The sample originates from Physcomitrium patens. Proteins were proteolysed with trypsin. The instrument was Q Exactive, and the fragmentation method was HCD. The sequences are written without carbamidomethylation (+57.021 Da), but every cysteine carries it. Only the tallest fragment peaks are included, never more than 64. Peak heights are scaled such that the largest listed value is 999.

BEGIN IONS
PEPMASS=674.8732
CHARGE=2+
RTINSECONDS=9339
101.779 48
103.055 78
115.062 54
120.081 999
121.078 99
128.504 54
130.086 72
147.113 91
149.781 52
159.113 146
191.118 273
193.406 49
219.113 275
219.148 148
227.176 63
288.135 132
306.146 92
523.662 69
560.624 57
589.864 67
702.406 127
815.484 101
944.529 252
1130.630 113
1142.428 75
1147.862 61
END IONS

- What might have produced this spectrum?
  1. FASVELVDEVIK (near certain)

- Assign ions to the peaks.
  imm(F) (120.081) | y1-17 (130.086) | y1 (147.113) | a2 (191.118) | b2 (219.113) | b3-18 (288.135) | b3 (306.146) | y6 (702.406) | y7 (815.484) | y8 (944.529) | y10 (1130.630)

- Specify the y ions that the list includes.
  y1, y6, y7, y8 and y10.

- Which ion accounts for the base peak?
  Ion imm(F) is the peak at m/z 120.081: the immonium ion of phenylalanine.

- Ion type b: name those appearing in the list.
  b2 and b3.

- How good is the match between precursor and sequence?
  The expected m/z is 674.8716, making the error +2.4 ppm.